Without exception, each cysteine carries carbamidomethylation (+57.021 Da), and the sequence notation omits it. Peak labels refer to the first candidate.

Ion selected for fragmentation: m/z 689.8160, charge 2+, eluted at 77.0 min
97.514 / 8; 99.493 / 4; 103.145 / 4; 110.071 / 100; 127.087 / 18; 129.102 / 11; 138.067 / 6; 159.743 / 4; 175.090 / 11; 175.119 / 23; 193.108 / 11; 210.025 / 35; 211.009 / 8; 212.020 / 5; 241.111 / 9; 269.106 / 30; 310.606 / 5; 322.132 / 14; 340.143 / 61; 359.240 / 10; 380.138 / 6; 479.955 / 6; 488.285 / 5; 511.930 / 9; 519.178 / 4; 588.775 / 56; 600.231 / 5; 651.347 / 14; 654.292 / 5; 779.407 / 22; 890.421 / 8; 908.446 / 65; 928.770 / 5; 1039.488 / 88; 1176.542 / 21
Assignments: 175.119 y1, 359.240 y3, 488.285 y4, 651.347 y5, 779.407 y6, 908.446 y7, 1039.488 y8, 1176.542 y9, 588.775 y9^2, 654.292 y10^2, 340.143 b3, 600.231 b5, 890.421 y7-H2O, 322.132 b3-H2O, 175.090 a2, 241.111 int MH-CO, 269.106 int MH, 110.071 imm. H
Proposed sequence: AMHMEQYEALR
Conf.: firm
Elemental formula: C58H91N17O18S2
Mass error: +0.4 ppm
Explained intensity: 79%
Bond coverage: 9 of 10

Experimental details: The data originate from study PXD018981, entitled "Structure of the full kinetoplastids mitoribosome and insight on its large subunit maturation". The study's record names Leishmania tarentolae and Trypanosoma cruzi cruzi. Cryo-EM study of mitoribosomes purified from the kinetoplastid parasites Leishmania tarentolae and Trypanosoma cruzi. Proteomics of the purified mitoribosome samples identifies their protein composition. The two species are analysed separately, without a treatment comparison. Enzymatic digestion was performed using trypsin. MS/MS acquired on Q Exactive.